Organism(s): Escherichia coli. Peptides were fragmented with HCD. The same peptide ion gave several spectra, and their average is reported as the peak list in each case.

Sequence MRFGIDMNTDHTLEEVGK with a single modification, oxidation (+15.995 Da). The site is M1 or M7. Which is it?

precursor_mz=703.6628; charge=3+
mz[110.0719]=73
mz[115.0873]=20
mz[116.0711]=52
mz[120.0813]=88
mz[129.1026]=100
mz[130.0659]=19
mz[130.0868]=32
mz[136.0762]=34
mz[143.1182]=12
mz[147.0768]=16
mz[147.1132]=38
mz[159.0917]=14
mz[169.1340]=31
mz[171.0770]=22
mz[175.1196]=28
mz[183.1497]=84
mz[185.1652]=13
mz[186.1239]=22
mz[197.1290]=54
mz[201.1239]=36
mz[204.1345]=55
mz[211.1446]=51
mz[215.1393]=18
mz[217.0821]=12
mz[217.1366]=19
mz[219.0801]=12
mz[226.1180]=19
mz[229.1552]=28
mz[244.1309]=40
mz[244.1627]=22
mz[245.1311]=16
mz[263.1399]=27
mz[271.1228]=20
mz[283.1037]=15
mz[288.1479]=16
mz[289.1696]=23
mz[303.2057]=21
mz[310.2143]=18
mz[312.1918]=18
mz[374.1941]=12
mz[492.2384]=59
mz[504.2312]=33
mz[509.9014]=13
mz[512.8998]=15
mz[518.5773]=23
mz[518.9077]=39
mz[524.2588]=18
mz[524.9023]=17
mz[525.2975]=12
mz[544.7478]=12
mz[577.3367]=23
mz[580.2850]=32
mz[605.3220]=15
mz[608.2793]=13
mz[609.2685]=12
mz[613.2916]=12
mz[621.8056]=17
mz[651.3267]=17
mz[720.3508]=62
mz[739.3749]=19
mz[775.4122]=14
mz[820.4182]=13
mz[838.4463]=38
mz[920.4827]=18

Fits M7, not M1: b2 at 288.1479, b4 at 492.2384 and b6 at 720.3508. The modified residue is M7: MRFGIDM[Oxidation]NTDHTLEEVGK.

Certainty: confident, 98%
Peak assignments:
m/z 147.1132: y1
m/z 204.1345: y2
m/z 303.2057: y3
m/z 775.4122: y7
m/z 621.8056: y11^2
m/z 288.1479: b2
m/z 492.2384: b4
m/z 605.3220: b5
m/z 720.3508: b6
m/z 129.1026: y1-18
m/z 130.0868: y1-17
m/z 186.1239: y2-18
m/z 613.2916: y11-17^2
m/z 271.1228: b2-17
m/z 577.3367: a5
m/z 110.0719: imm(H)
m/z 120.0813: imm(F)